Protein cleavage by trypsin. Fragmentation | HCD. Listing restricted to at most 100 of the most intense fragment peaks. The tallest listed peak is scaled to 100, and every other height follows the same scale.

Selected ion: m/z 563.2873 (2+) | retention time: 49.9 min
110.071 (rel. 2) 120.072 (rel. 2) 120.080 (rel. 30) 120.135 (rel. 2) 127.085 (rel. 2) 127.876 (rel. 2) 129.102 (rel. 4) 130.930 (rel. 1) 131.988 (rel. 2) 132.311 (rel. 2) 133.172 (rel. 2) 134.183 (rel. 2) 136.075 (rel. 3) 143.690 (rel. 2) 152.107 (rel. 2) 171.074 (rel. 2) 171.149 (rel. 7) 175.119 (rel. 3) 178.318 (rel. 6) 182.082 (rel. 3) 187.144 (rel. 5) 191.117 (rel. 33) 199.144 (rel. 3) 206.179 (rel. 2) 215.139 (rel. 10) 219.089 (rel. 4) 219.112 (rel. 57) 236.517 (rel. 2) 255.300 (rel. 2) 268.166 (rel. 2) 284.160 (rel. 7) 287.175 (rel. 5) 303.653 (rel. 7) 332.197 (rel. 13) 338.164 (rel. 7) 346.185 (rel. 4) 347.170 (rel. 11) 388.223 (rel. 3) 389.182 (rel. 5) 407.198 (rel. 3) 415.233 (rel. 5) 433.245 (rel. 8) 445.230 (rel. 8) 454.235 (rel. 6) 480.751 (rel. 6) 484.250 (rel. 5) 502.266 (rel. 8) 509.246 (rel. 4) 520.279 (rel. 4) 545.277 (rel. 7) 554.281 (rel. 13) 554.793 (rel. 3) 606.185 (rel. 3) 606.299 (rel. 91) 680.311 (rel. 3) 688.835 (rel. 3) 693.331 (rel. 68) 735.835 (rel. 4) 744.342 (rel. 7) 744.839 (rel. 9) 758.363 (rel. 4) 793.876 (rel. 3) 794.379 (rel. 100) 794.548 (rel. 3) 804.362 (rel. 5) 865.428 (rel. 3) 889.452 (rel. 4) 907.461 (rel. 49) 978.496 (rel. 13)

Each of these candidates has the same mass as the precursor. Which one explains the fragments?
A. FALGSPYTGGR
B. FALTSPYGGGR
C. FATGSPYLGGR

Candidate B, FALTSPYGGGR. Matched fragment ions of the b and y series: 7 for A, 15 for B and 5 for C.

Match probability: 0.99
Ions assigned: y8 794.379 | y6 606.299 | y7 693.331 | b2 219.112 | y9 907.461 | a2 191.117 | F immonium 120.080 | y10 978.496 | prec-H2O++ 554.281 | b3 332.197 | y7++ 347.170 | internal-LT 215.139 | y9-H2O++ 445.230 | b5-H2O 502.266 | b4 433.245 | y7-H2O++ 338.164 | y6++ 303.653 | y9++ 454.235 | y10-H2O++ 480.751 | b4-H2O 415.233 | y8-NH3++ 389.182 | internal-LT-CO 187.144 | b5 520.279 | y9-H2O 889.452 | y5 509.246 | y4 346.185 | Y immonium 136.075 | y1 175.119